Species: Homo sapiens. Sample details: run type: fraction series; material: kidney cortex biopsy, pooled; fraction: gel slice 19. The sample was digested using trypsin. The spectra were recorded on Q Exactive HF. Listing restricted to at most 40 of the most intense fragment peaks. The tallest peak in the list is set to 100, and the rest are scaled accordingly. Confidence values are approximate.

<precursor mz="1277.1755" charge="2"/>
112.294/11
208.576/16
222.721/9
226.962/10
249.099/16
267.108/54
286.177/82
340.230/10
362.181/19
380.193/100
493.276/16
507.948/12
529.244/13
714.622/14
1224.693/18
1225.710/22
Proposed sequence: EHILPSLAHLLPALDC(+57.02)LEGSTPGL
How sure: 0.60
Observed mass: 2552.336 Da
Identified fragments:
249.099  b2-H2O
267.108  b2
286.177  y3
362.181  b3-H2O
380.193  b3
493.276  b4
1224.693  b11